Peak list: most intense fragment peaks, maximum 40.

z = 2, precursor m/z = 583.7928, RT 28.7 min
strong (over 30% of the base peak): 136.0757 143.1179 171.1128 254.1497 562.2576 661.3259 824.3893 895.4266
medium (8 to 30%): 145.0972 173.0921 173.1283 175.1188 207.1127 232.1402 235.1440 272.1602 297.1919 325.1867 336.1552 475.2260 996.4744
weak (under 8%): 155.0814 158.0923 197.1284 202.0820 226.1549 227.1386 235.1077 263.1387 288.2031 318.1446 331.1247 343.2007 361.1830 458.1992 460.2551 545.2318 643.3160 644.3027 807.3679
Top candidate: GLTAYVSNEGR
P(correct): 99%
PTMs: none
Formula: C49H79N15O18
Monoisotopic mass: 1165.5728 Da
Precursor error: -1.5 ppm
Bond coverage: 9 of 10
Observed mass: 1165.571 Da
Assignments:
136.0757: immonium Y
143.1179: a2
145.0972: int TA-CO
155.0814: int TA-H2O
158.0923: y1-NH3
171.1128: b2
173.0921: int TA
175.1188: y1
202.0820: int SN
207.1127: int AY-CO
232.1402: y2
235.1077: int AY
235.1440: int YV-CO
254.1497: b3-H2O
263.1387: int YV
272.1602: b3
318.1446: int TAY-H2O
325.1867: b4-H2O
331.1247: int SNE
336.1552: int TAY
343.2007: b4
361.1830: y3
458.1992: y4-NH3
475.2260: y4
545.2318: y5-NH3
562.2576: y5
643.3160: y6-H2O
644.3027: y6-NH3
661.3259: y6
807.3679: y7-NH3
824.3893: y7
895.4266: y8
996.4744: y9

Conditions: The fragments were produced by HCD. Material: synthetic peptides.